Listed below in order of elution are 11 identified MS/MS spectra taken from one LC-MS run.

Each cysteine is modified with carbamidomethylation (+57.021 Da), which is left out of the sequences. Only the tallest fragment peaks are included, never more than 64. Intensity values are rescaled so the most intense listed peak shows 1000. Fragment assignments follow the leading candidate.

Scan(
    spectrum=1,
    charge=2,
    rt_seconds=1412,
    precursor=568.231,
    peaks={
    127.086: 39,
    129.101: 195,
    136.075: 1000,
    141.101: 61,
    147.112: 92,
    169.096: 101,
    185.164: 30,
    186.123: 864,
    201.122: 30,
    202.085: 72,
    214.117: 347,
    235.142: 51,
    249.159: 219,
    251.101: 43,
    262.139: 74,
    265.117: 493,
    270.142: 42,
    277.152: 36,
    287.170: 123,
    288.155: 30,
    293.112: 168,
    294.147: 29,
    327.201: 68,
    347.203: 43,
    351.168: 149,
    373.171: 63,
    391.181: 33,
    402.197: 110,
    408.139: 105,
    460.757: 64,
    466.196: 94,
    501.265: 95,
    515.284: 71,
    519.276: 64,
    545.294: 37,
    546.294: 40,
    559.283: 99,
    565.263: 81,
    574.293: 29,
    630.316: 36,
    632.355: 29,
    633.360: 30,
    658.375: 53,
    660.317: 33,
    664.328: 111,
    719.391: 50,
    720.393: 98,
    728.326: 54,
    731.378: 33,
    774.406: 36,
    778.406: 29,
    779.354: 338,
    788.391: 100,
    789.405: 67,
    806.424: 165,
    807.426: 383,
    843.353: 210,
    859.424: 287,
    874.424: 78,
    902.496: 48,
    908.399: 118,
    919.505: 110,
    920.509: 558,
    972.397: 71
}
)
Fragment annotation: y1 147.112, y2 294.147, y3 351.168, y4 466.196, y5 565.263, y6 728.326, y7 843.353, y8 972.397, b2 293.112, b3 408.139, y1-H2O 129.101, y3-CH4SO 287.170, y4-CH4SO 402.197, y6-CH4SO 664.328, y7-CH4SO 779.354, y8-CH4SO 908.399, a2 265.117, imm. Y 136.075
Suggested sequence: YEDYVDGM(+15.99)K, probability 0.99
Probably co-isolated: NVISSLKEDK [z=2] - b2 214.117, y2 262.139, b3 327.201, y3 391.181, b5 501.265, y4 519.276, y5 632.355, y6 719.391, y7 806.424, y8 919.505

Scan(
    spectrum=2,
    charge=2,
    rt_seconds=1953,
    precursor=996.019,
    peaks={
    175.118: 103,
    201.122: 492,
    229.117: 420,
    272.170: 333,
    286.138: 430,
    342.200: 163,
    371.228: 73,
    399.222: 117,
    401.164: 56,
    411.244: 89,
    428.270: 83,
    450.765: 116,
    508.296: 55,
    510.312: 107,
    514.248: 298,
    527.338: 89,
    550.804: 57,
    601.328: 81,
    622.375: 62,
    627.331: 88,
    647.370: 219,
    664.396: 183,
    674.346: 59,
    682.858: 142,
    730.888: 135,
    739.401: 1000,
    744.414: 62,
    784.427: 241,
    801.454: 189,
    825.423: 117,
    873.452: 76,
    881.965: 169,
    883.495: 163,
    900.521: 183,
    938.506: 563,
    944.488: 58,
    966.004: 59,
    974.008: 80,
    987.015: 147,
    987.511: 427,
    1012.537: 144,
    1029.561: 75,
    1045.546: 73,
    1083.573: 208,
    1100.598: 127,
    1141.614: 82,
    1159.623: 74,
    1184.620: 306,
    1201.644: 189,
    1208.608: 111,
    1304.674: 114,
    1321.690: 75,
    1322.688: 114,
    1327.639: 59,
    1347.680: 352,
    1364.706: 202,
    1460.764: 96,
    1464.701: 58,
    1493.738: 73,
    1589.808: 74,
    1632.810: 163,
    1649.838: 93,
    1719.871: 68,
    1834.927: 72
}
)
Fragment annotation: y1 175.118, y2 272.170, y3 428.270, y4 527.338, y5 664.396, y6 801.454, y7 900.521, y8 1029.561, y9 1100.598, y9++ 550.804, y10 1201.644, y10++ 601.328, y11 1364.706, y11++ 682.858, y12++ 739.401, y14 1649.838, y14++ 825.423, y15++ 881.965, y16++ 938.506, b2 229.117, b3 342.200, b4 399.222, b5 514.248, b6 627.331, b12 1327.639, b13 1464.701, b15 1719.871, y3-NH3 411.244, y4-NH3 510.312, y5-NH3 647.370, y6-NH3 784.427, y7-NH3 883.495, y8-NH3 1012.537, y9-NH3 1083.573, y10-NH3 1184.620, y11-NH3 1347.680, y11-NH3++ 674.346, y12-NH3 1460.764, y12-NH3++ 730.888, y14-NH3 1632.810, y15-NH3++ 873.452, a2 201.122, a4 371.228, precursor-H2O++ 987.015, precursor-NH3++ 987.511, internal-IGD 286.138
Suggested sequence: DIIGDIYTAEVHHVRPR, probability 0.99

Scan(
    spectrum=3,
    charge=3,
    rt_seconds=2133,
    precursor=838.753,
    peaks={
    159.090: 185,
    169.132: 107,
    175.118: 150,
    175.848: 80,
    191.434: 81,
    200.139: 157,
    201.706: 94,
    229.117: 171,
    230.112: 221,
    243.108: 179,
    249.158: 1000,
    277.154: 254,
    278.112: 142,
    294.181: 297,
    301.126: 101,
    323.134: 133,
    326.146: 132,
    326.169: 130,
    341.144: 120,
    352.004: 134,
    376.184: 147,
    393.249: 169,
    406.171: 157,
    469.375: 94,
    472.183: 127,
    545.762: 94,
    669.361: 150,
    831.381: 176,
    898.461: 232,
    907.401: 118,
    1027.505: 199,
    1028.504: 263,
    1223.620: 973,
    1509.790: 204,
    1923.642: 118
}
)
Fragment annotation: y2 294.181, y3 393.249, y5 669.361, y7 898.461, y8 1027.505, y10 1223.620, y13 1509.790, b2 277.154, a2 249.158, internal-AK 200.139, internal-VE 229.117, internal-QT 230.112, internal-NQ 243.108, internal-YN 278.112, internal-PVE 326.169, internal-FEV 376.184, internal-YNQ 406.171, imm. W 159.090
Suggested sequence: IYNQTQAWSAKPVETQFEVFK, probability 0.90

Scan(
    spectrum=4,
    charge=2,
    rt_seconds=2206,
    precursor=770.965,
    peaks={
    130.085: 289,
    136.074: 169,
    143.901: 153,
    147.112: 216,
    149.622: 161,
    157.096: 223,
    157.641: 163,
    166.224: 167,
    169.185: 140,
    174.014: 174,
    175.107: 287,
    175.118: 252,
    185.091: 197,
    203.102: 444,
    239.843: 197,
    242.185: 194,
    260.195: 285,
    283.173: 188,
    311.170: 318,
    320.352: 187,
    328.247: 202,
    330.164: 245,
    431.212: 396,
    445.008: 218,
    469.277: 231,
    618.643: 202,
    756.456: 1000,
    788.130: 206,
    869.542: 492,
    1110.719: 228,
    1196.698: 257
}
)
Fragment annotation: y1 147.112, y2 260.195, y7 756.456, y8 869.542, y10 1110.719, b2 203.102, b4 431.212, y1-NH3 130.085, y2-H2O 242.185, b2-H2O 185.091, a2 175.107, internal-PVN 311.170, internal-TLD 330.164
Suggested sequence: TTLDLKLPVNSVLK, probability 0.90

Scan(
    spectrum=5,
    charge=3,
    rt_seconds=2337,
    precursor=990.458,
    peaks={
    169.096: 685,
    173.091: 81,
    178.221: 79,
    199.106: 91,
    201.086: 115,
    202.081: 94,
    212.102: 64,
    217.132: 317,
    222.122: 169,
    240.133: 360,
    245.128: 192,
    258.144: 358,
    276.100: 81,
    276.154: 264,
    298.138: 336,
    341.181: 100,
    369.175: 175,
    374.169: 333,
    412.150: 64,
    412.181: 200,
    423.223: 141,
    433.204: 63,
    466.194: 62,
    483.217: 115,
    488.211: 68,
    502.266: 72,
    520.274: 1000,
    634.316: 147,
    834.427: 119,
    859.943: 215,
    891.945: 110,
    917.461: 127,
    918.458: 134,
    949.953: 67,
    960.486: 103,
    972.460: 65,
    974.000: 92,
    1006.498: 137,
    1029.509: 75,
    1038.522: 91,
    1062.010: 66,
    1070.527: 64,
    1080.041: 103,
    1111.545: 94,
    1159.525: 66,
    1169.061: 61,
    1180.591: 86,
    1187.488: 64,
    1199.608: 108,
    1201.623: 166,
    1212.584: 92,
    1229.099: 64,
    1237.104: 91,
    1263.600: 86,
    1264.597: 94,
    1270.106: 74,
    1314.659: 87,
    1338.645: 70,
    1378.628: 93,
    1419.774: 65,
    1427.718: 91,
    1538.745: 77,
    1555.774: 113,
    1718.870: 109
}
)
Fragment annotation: y2 276.154, y3 423.223, y4 520.274, y5 634.316, y7 834.427, y14++ 891.945, b2 169.096, b3 240.133, b4 369.175, b5 483.217, b11 1187.488, y2-H2O 258.144, y4-H2O 502.266, y10-CH4SO 1201.623, y14-CH4SO 1718.870, y14-CH4SO++ 859.943, b3-H2O 222.122, b5-NH3 466.194, b20-H2O++ 1159.525, a4 341.181, internal-AE-CO 173.091, internal-AE 201.086, internal-NS 202.081, internal-NP 212.102, internal-PF-CO 217.132, internal-PF 245.128, internal-M(+15.99)Q 276.100, internal-PAE 298.138, internal-PFE 374.169, internal-PAEN 412.181, internal-NPFE 488.211
Suggested sequence: APAENSNM(+15.99)QLDFEQIRQM(+15.99)LSNPFEK, probability 0.90

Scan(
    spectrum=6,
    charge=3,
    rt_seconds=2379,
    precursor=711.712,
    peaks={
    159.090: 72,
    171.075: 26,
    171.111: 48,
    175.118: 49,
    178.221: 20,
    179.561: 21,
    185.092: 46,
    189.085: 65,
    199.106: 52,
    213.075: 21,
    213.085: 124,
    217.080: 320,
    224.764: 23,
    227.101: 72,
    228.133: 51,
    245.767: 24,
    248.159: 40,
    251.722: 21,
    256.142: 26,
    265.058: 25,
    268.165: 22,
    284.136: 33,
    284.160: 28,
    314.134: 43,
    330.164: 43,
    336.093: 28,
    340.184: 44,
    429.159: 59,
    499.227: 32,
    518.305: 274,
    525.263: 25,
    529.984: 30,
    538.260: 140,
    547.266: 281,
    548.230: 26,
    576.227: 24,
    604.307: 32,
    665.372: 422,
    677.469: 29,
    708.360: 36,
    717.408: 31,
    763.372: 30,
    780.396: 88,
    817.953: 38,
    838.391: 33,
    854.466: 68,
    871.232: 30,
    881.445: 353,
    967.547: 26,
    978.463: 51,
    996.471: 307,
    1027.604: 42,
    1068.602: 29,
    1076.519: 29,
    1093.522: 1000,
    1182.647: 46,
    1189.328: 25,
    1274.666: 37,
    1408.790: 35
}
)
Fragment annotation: y2 248.159, y6 717.408, y7 854.466, y8 967.547, y9 1068.602, y10 1182.647, y14++ 817.953, b2 199.106, b4 499.227, a2 171.111, imm. W 159.090
Suggested sequence: TPWNPELINTLHEINLTK, probability 0.90

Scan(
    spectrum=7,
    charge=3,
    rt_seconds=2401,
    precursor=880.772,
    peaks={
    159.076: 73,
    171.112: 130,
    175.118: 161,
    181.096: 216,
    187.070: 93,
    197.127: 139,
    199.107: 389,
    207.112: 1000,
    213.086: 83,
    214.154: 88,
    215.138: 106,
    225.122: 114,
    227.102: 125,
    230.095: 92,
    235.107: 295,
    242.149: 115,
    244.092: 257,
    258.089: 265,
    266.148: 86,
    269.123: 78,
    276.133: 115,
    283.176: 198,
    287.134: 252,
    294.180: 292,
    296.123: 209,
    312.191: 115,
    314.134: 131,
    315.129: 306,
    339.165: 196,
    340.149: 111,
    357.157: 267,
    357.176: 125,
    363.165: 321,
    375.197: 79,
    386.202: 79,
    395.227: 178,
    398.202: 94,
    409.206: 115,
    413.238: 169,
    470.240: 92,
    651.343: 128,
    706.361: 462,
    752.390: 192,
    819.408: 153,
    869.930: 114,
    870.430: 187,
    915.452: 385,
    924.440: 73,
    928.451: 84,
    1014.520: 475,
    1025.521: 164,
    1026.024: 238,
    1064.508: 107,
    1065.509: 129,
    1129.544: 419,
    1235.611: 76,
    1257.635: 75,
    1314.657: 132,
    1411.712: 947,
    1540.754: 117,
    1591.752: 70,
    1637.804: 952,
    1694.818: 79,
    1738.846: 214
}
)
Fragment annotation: y1 175.118, y3 375.197, y5 651.343, y6 752.390, y7 915.452, y8 1014.520, y9 1129.544, y10 1257.635, y11 1314.657, y12 1411.712, y12++ 706.361, y13 1540.754, y14 1637.804, y14++ 819.408, y15 1738.846, y15++ 869.930, y18++ 1025.521, b2 235.107, b3 363.165, y2-NH3 287.134, a2 207.112, internal-PT-CO 171.112, internal-PT-H2O 181.096, internal-TI-H2O 197.127, internal-PT 199.107, internal-DP 213.086, internal-QL-CO 214.154, internal-TI 215.138, internal-PE 227.102, internal-QL 242.149, internal-FQ 276.133, internal-PGK 283.176, internal-PTI-H2O 294.180, internal-DPT-H2O 296.123, internal-PTI 312.191, internal-DPT 314.134, internal-QLD 357.176, internal-PGKD 398.202, internal-PTIT 413.238, y15++ isotope 870.430, y18++ isotope 1026.024
Suggested sequence: SFQLDPTITPEPGKDVYTYLAER, probability 0.99

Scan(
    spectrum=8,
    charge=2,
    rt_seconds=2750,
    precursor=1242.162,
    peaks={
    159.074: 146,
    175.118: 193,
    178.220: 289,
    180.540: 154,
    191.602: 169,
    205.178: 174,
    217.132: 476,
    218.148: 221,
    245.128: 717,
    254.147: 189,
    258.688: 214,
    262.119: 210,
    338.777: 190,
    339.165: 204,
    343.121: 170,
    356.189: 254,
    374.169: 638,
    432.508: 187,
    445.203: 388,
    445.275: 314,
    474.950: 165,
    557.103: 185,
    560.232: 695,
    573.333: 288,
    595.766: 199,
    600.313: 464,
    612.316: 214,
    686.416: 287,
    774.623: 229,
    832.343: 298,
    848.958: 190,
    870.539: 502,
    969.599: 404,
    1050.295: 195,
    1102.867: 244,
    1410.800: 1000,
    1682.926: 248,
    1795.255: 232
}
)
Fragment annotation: y2 218.148, y4 445.275, y5 573.333, y6 686.416, y8 870.539, y9 969.599, y13 1410.800, y16 1682.926, internal-LQN 356.189, internal-PFE 374.169, internal-PFEA 445.203, internal-PFEAD 560.232
Suggested sequence: LKPFEADNGTPSWAVALLQNIAK, probability 0.90

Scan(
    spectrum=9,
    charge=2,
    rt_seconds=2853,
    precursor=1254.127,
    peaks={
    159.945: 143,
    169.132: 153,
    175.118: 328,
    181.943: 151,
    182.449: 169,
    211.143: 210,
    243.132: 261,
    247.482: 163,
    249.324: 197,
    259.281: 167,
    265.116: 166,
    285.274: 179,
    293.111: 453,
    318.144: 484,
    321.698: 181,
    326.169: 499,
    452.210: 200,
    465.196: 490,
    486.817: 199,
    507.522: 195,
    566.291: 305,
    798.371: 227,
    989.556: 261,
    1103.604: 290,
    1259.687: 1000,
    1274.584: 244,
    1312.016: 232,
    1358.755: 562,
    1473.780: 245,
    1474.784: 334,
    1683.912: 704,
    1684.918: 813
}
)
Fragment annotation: y1 175.118, y9 989.556, y10 1103.604, y12 1259.687, y13 1358.755, y14 1473.780, y16 1683.912, b4 465.196, b3-H2O 318.144, internal-PL 211.143, internal-EI 243.132, internal-TY 265.116, internal-YE 293.111, internal-DPL 326.169, y14 isotope 1474.784, y16 isotope 1684.918
Suggested sequence: ATYEIMDPLDVGVNESSIILTAR, probability 0.90

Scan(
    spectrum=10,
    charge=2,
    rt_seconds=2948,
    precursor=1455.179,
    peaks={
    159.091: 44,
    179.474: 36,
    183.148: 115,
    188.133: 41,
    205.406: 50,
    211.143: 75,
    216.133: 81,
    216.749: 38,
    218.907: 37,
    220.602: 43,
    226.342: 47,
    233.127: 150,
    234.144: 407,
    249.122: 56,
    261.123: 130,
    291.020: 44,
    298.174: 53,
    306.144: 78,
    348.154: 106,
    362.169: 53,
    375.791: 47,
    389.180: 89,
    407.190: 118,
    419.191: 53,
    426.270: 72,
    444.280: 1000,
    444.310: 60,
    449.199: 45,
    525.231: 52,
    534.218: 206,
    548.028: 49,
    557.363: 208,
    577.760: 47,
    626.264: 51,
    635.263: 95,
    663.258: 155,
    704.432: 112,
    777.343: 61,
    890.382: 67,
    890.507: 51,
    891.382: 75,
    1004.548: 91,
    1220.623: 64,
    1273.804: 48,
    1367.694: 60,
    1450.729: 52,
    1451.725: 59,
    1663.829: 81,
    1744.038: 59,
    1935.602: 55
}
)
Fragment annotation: y2 234.144, y4 444.280, y5 557.363, y6 704.432, y7 890.507, y8 1004.548, y10 1220.623, y11 1367.694, b3 306.144, b4 407.190, y2-H2O 216.133, y4-H2O 426.270, y12-CH4SO 1450.729, y14-CH4SO 1663.829, b4-H2O 389.180, internal-LP-CO 183.148, internal-LP 211.143, internal-PY-CO 233.127, internal-FT 249.122, internal-PY 261.123, internal-PIS 298.174, internal-PYS 348.154, internal-TPY 362.169, internal-PYSA 419.191, internal-TPYS 449.199, internal-PYSAD 534.218, internal-PYSADE 663.258, imm. W 159.091, y12-CH4SO isotope 1451.725
Suggested sequence: TGFTPYSADEINVM(+15.99)FSENWFLPISK, probability 0.90

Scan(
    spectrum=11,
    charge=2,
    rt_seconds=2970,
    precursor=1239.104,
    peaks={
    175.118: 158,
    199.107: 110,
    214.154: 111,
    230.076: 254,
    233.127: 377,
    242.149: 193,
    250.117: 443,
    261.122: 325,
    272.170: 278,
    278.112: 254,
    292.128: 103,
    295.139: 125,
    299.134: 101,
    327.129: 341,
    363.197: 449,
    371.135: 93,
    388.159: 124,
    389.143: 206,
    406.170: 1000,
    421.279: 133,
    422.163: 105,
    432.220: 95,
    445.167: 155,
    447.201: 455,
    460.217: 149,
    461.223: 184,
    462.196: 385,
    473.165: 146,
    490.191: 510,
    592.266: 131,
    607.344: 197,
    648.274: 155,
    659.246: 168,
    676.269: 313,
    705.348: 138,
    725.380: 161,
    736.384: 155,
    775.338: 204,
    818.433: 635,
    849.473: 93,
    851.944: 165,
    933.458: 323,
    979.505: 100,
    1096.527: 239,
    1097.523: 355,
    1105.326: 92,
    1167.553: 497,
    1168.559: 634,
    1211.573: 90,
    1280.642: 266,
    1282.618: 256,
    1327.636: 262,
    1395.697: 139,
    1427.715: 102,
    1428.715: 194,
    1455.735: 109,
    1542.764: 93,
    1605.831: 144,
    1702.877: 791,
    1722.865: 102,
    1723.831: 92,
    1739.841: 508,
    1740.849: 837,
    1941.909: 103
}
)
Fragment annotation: y6 725.380, y10 1211.573, y11 1282.618, y12 1395.697, y14 1605.831, y15 1702.877, y15++ 851.944, b2 230.076, b3 327.129, b4 490.191, b5 676.269, b6 775.338, b4-NH3 473.165, b5-NH3 659.246, a3 299.134, a4 462.196, a5 648.274, internal-PPII 421.279, internal-PYW 447.201, internal-PPIIAD 607.344
Suggested sequence: DNPYWVPPIIADELESFDKTK, probability 0.99

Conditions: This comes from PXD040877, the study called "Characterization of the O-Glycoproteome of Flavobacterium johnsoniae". The material is from Flavobacterium johnsoniae UW101. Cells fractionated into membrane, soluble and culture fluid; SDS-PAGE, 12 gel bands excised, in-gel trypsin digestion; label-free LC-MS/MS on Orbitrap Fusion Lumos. The sample was digested using trypsin. Instrument: Orbitrap Fusion Lumos.